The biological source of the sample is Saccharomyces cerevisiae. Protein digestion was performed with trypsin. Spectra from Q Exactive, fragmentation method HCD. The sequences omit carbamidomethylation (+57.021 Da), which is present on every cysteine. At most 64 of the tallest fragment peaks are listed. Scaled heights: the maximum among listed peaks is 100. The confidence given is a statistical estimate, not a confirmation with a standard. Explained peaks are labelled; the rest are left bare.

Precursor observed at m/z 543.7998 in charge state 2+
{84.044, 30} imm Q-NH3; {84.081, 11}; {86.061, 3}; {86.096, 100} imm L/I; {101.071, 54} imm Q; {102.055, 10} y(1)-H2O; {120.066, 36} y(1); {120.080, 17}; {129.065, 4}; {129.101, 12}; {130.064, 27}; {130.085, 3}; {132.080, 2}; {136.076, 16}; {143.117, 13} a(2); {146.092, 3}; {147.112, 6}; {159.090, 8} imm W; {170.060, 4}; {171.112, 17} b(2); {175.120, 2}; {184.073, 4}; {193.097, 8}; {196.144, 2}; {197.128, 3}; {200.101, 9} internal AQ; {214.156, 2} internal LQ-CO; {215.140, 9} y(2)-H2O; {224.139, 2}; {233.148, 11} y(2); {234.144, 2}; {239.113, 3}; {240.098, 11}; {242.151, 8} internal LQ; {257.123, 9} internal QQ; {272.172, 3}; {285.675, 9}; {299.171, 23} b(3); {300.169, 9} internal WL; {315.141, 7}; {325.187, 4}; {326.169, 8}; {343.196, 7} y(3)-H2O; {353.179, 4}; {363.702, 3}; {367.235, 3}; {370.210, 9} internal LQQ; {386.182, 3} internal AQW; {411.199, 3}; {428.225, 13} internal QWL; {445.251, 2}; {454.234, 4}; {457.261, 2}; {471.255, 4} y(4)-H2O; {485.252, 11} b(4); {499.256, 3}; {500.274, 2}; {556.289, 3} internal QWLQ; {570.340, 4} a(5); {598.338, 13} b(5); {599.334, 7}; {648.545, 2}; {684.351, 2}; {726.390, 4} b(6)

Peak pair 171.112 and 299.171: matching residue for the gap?
The match is glutamine (Q): gap 128.059, residue mass 128.059.

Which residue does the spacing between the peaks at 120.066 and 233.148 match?
The distance between the peaks is 113.082, which fits the residue mass of leucine or isoleucine (L/I), 113.084.

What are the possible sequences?
VAQWLQQLT
Match confidence: very strong

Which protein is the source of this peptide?
Family of serine hydrolases 2 (FSH2, Q05015), residues 215 to 223.